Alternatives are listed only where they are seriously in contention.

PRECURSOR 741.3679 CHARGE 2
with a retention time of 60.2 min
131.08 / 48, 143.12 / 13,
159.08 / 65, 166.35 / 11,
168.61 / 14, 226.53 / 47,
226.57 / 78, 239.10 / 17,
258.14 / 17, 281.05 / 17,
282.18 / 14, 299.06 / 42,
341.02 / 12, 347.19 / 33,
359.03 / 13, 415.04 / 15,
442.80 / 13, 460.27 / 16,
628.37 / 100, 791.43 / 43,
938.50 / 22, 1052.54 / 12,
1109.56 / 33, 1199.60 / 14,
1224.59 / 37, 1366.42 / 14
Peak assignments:
347.19 y3
460.27 y4
628.37 y6
791.43 y7
938.50 y8
1052.54 y9
1109.56 y10
1224.59 y11
159.08 b2
258.14 b3
131.08 a2
282.18 int PAI
Candidate: SAVDGNFYPAIAEK, probability 99%
Mass error: +1.0 ppm; Share of listed intensity explained: 58%; Cleavages seen: 9 of 13; Species: Fervidobacterium gondwanense

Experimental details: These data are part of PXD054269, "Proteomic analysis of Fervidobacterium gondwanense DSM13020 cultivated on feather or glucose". Material from Fervidobacterium gondwanense DSM 13020 was analysed. Sample details: strain: DSM 13020; genome: CP126501. The protease used was trypsin. The measurements were made on Orbitrap Exploris 480.